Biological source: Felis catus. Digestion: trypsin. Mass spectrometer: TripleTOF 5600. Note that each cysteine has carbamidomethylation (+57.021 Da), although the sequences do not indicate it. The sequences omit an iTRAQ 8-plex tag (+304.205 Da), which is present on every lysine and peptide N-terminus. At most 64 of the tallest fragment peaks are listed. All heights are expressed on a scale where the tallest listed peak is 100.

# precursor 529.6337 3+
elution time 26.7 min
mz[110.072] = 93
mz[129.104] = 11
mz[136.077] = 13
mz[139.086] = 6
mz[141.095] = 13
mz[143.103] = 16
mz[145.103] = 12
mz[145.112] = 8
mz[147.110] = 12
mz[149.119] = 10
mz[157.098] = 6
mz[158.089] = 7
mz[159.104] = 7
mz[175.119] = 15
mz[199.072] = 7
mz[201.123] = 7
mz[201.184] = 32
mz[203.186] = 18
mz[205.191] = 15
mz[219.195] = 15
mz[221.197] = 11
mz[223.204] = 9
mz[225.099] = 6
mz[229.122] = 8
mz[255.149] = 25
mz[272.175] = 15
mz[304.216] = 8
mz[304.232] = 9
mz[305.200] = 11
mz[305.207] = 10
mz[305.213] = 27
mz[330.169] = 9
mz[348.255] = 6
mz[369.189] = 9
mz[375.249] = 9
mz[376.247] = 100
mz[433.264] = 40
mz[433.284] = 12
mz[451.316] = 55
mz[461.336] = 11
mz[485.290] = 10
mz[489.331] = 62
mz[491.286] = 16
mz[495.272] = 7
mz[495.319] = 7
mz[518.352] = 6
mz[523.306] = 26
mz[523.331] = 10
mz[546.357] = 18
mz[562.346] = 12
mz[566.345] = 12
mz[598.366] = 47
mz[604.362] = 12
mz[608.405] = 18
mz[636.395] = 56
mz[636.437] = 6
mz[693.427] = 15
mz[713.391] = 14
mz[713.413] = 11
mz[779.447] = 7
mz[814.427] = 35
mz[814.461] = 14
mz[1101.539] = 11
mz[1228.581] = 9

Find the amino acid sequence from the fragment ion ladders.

The precursor has m/z 529.6337 and charge 3+, which gives a neutral mass of 1585.879 Da.

From a start of water plus a proton (19.018), the y ions read from the C-terminal end:
y1 175.119: +156.101 = R
y2 272.175: +97.056 = P
y4 485.290: +213.115 = a gap that fits G + R, or N + V (order open)
y5 598.366: +113.076 = L/I
y6 713.391: +115.025 = D
y7 814.427: +101.036 = T
Between the last y ion and the whole peptide (MH+): 772.46 = a gap that this step does not resolve

b fragments, read from the N-terminus, starting with one proton (1.007):
b1 376.247: +375.240 = A with the terminal +304.21
b2 489.331: +113.084 = L/I
b3 636.395: +147.064 = F

Between the cleavages of b 636.395 and y 814.427, by the precursor mass: 137.07 = H

These steps get as far as ALFHTDL[gap 213.115]PR, leaving the gaps open. I and L are not distinguished.

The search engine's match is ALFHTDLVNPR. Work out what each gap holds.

213.115 Da is VN, whose residues add up to 213.111.
The whole peptide comes to 1585.888 Da, against 1585.879 measured.

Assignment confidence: secure
Peak assignments: {"175.119": "y1", "272.175": "y2", "485.290": "y4", "598.366": "y5", "713.391": "y6", "814.427": "y7", "376.247": "b1", "489.331": "b2", "636.395": "b3", "495.272": "b6++", "255.149": "y2-NH3", "369.189": "y3-NH3", "348.255": "a1", "461.336": "a2", "608.405": "a3", "110.072": "immonium H", "305.213": "cleaved tag"}